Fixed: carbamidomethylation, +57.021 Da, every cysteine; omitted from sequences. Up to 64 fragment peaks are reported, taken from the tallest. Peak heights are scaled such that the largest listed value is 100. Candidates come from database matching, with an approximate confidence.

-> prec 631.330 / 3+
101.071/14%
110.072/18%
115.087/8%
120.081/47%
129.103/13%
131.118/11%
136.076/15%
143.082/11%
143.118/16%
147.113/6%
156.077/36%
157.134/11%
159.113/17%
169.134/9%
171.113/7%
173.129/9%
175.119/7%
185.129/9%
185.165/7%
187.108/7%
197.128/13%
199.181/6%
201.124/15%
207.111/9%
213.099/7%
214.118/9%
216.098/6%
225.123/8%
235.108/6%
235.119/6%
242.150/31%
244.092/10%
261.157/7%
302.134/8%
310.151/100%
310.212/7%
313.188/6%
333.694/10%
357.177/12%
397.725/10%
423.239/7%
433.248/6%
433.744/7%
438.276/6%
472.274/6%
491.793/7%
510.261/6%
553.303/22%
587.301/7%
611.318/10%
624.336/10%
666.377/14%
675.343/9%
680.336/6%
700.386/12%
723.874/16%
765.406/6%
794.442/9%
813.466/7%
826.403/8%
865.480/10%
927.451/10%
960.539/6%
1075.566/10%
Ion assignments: [(156.077, "y1 +H"), (213.099, "y2 +G"), (310.151, "y3 +P"), (423.239, "y4 +L"), (510.261, "y5 +S"), (611.318, "y6 +T"), (826.403, "y8 +SQ"), (927.451, "y9 +T"), (242.150, "b2 +IQ"), (357.177, "b3 +D"), (553.303, "b5 +PV"), (666.377, "b6 +L"), (794.442, "b7 +Q"), (865.480, "b8 +A"), (225.123, "b2-NH3"), (310.212, "int. PVL"), (313.188, "int. LQA"), (101.071, "imm. Q"), (110.072, "imm. H")]
Putative IDs:
1) IQDPVLQAVTSQTSLPGH at M+1 - fairly high
PTMs: none
Elemental formula: C82H135N23O28
Share of listed intensity explained: 43%
Bonds covered: 14 of 17
Source protein: tRNA (guanine-N(7)-)-methyltransferase (METTL1, Q9UBP6)
Taxon: Homo sapiens
Measured neutral mass: 1890.968 Da (M+1 peak)

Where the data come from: Source organism: Homo sapiens. The sample: material: prostate tissue, FFPE radical prostatectomy; method: Super-SILAC spike-in standard, Q Exactive; extract: whole cell protein extract, FASP digest, SAX fractionation. The experiment used HCD for fragmentation.